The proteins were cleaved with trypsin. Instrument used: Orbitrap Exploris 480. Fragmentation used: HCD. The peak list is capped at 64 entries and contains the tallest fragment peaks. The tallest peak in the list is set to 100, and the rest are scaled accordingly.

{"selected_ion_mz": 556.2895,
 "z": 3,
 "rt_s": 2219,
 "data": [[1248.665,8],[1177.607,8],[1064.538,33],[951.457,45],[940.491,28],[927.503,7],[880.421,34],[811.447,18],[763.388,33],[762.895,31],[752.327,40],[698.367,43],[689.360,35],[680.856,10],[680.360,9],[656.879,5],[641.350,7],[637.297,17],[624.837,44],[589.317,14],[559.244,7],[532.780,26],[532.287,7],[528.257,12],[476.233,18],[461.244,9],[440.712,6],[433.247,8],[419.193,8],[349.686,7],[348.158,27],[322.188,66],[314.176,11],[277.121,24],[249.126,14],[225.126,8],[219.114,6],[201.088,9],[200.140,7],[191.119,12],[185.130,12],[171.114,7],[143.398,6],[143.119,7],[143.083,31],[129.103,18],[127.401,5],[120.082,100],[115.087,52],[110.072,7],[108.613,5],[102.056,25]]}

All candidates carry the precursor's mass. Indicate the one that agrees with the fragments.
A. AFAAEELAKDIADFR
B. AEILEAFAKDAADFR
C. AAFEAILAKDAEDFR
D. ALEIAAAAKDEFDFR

C = AAFEAILAKDAEDFR.

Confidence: 99%
Fragment annotation: 322.188 y2, 219.114 y3²⁺, 637.297 y5, 752.327 y6, 880.421 y7, 440.712 y7²⁺, 951.457 y8, 476.233 y8²⁺, 1064.538 y9, 532.780 y9²⁺, 589.317 y10²⁺, 1248.665 y11, 624.837 y11²⁺, 689.360 y12²⁺, 762.895 y13²⁺, 143.083 b2, 419.193 b4, 680.360 y12-H2O²⁺, 115.087 a2, 185.130 AI internal, 200.140 AK internal, 201.088 EA internal, 249.126 FE-CO internal, 277.121 FE internal, 314.176 EAI internal, 348.158 AFE internal, 461.244 FEAI internal, 102.056 immonium E, 120.082 immonium F, 680.856 y12-H2O²⁺+i